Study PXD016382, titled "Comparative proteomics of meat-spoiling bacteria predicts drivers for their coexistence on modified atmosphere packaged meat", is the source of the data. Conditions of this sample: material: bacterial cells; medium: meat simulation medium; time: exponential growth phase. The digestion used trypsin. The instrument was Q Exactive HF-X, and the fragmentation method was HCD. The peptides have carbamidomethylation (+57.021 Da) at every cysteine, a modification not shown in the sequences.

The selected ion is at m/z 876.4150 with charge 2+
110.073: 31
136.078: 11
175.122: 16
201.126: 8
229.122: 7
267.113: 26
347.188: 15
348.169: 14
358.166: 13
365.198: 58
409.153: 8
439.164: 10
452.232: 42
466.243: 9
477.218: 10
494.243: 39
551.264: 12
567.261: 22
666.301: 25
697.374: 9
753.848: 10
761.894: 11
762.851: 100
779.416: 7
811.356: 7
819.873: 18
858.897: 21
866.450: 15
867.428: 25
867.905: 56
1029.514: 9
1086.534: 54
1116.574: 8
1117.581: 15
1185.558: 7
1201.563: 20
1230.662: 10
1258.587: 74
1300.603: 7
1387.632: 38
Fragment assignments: Imm-H at 110.073, Imm-Y at 136.078, y1 at 175.122, int(SL) at 201.126, int(HE) at 267.113, b3-H2O at 347.188, b3-NH3 at 348.169, b3 at 365.198, int(HEGN[Deamidated]) at 439.164, y3 at 452.232, b4-NH3 at 477.218, b4 at 494.243, b5 at 551.264, y4 at 567.261, y13-H2O++ at 753.848, y13++ at 762.851, y6 at 779.416, y14-NH3++ at 811.356, y14++ at 819.873, y7 at 866.450, precursor-NH3++ at 867.905, y8 at 1029.514, y9 at 1086.534, y10 at 1201.563, y11 at 1258.587, b12 at 1300.603, y12 at 1387.632
Peptide candidates:
#1 LNHEGN[Deamidated]GYSLVDYNR: confident, 99%
PTMs: deamidation on N6; Molecular formula: C75H110N22O27; Mass error: +13.9 ppm; Cleavages seen: 12 of 14; Source protein: Aspartyl/glutamyl-tRNA(Asn/Gln) amidotransferase subunit B (gatB, A0A1D2LXJ6); Protein's organism: Brochothrix thermosphacta; Measured neutral mass: 1750.815 Da; Residues whose order the peaks leave open: L10-V11, Y13-N14